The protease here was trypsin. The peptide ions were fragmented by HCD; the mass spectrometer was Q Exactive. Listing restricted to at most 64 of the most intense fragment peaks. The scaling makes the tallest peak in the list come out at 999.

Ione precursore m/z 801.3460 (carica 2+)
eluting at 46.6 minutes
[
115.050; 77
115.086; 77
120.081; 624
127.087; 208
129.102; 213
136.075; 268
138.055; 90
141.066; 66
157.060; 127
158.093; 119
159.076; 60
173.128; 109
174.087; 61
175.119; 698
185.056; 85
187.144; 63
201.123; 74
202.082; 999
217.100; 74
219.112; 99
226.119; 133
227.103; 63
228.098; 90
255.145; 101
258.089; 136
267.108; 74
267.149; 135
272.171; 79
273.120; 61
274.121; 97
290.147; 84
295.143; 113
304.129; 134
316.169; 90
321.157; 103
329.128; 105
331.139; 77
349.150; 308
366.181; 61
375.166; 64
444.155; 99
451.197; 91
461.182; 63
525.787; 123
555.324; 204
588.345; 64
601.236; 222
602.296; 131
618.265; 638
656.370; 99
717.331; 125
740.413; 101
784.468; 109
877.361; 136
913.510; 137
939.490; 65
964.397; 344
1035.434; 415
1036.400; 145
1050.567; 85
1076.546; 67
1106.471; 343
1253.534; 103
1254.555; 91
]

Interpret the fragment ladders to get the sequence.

The 2+ precursor at m/z 801.3460 corresponds to a neutral mass of 1600.677 Da.

Series: y; read from: C-terminus; start: water plus a proton (19.018):
y1 175.119: +156.101 = R
y2 290.147: +115.028 = D
y ion 618.265: +328.118 = a stretch that the mass alone does not identify
y ion 717.331: +99.066 = V
y ion 877.361: +160.030 = C(+57.02)
y ion 964.397: +87.036 = S
y ion 1035.434: +71.037 = A
y ion 1106.471: +71.037 = A
y ion 1253.534: +147.063 = F
MH+ - last y ion: 348.15 = a stretch that the mass alone does not identify

The b ions, taken from the N-terminus, build up from a proton (1.007):
b2 202.082: +201.075 = a gap that could be N + S
b3 349.150: +147.068 = F

These steps get as far as [gap 201.075]FFAASC(+57.02)V[gap 328.118]DR, leaving the gaps open.

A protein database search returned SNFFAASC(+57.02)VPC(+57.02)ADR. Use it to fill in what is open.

201.075 = SN (calculated 201.075)
328.118 = PC(+57.02)A (calculated 328.121)
Total: 1600.676 Da calculated, 1600.677 Da from the precursor.

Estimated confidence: 99%
Interpreted peaks: immonium F 120.081 | internal AS-H2O 141.066 | y1-NH3+ 158.093 | internal AS 159.076 | a2+ 174.087 | y1+ 175.119 | b2-NH3+ 185.056 | b2+ 202.082 | internal FA 219.112 | internal PC(+57.02) 258.089 | internal FF-CO 267.149 | y2-NH3+ 273.120 | y2+ 290.147 | internal FF 295.143 | a3+ 321.157 | internal PC(+57.02)A 329.128 | b3-H2O+ 331.139 | b3+ 349.150 | internal FFA 366.181 | internal PC(+57.02)AD 444.155 | y5-NH3+ 601.236 | y5+ 618.265 | y6+ 717.331 | y7+ 877.361 | y8+ 964.397 | y9+ 1035.434 | y10+ 1106.471 | y11+ 1253.534